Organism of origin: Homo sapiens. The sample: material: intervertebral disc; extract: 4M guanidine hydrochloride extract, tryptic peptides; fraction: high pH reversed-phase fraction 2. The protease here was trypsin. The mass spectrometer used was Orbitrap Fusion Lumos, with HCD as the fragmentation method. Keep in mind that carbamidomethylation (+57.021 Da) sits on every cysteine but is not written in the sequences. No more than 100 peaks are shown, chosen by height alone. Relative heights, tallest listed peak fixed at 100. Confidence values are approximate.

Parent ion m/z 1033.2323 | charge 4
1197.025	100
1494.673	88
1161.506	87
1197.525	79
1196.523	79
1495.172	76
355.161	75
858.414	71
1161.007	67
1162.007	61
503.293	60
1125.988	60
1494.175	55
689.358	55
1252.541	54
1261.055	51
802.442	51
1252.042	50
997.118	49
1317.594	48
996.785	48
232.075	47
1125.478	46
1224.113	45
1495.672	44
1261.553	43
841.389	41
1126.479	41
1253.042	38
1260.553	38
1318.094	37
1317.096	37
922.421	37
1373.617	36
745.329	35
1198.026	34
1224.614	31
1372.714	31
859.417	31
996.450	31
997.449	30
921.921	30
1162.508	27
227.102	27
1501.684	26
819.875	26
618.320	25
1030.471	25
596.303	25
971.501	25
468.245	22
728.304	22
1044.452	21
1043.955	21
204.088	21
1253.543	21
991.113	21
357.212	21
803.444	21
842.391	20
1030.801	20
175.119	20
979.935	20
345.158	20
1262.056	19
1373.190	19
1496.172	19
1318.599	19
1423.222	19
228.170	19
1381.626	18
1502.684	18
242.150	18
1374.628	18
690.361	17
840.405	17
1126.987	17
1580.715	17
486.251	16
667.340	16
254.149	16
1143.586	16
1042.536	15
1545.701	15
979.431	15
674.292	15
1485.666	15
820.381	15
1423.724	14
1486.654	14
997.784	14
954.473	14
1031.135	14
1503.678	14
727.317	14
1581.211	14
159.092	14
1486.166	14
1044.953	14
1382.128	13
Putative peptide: ACLQNSAIIATPEQLQAAYEDGFHQCD[Dehydrated]AGWLADQTVR (high, 85%)
Modified residues: dehydration on D27; Monoisotopic mass: 4128.9058 Da; Precursor error: -1.4 ppm; Matched intensity: 86%; Bond coverage: 24 of 36; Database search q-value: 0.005; Source protein: Aggrecan core protein (ACAN, P16112); Protein positions: 174-210; Species: Homo sapiens; Neutral mass: 4128.900 Da
Peak identities: y1 (175.119); y4 (503.293); y5 (618.320); y6 (689.358); y7 (802.442); y12 (1373.617); y13 (1501.684); y14++ (819.875); y16++ (921.921); y17++ (979.431); y18++ (1043.955); y19++ (1125.478); y20++ (1161.007); y21++ (1196.523); y22++ (1260.553); y23++ (1317.096); y26++ (1494.175); y26+++ (996.450); b2 (232.075); b3 (345.158); b6 (674.292); b7 (745.329); b8 (858.414); b9 (971.501); b10 (1042.536); b11 (1143.586); y8-NH3++ (486.251); y22-NH3++ (1252.042); y26-NH3++ (1485.666); b7-H2O (727.317); b7-NH3 (728.304); b8-H2O (840.405); b8-NH3 (841.389); b9-NH3 (954.473); PE internal (227.102); LQ internal (242.150); PEQ internal (355.161); PEQL internal (468.245); PEQLQ internal (596.303); PEQLQA internal (667.340); W immonium (159.092); y6 13C (690.361); y7 13C (803.444); y14++ 13C (820.381); b8-NH3 13C (842.391); b8 13C (859.417); y16++ 13C (922.421); y17++ 13C (979.935); y26+++ 13C (996.785); y26+++ 13C2 (997.118); y26+++ 13C3 (997.449); y18++ 13C (1044.452); y18++ 13C2 (1044.953); y19++ 13C (1125.988); y19++ 13C2 (1126.479); y19++ 13C3 (1126.987); y20++ 13C (1161.506); y20++ 13C2 (1162.007); y20++ 13C3 (1162.508); y21++ 13C (1197.025); y21++ 13C2 (1197.525); y21++ 13C3 (1198.026); y22-NH3++ 13C (1252.541); y22-NH3++ 13C2 (1253.042); y22-NH3++ 13C3 (1253.543); y22++ 13C (1261.055); y22++ 13C2 (1261.553); y22++ 13C3 (1262.056); y23++ 13C (1317.594); y23++ 13C2 (1318.094); y23++ 13C3 (1318.599); y12 13C (1374.628); y26-NH3++ 13C (1486.166); y26++ 13C (1494.673); y26++ 13C2 (1495.172); y26++ 13C3 (1495.672); y13 13C (1502.684); y13 13C2 (1503.678)